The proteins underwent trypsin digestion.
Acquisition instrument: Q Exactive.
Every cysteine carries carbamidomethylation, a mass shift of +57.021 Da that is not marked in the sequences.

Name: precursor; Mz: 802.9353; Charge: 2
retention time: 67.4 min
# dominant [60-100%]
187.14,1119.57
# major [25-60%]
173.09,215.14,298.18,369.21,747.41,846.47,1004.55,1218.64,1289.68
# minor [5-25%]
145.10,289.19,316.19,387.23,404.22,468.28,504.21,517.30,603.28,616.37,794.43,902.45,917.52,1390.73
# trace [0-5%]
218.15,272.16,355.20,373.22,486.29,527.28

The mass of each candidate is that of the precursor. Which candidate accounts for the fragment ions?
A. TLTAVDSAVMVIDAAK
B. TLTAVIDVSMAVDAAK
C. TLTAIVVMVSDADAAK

(A)
The number of matched b and y ions is 17 for A, 11 for B and 9 for C.

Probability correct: 99%
Ion assignments: a2 187.14, y11 1119.57, b2 215.14, b4-H2O 369.21, y10 1004.55, y7 747.41, b3-H2O 298.18, y12 1218.64, y13 1289.68, TA internal 173.09, y8 846.47, y5 517.30, y14 1390.73, y4 404.22, b3 316.19, y9 917.52, y6 616.37, y3 289.19, b5-H2O 468.28, TA-CO internal 145.10, b4 387.23, prec-NH3++ 794.43, y3-NH3 272.16, y2 218.15, b5 486.29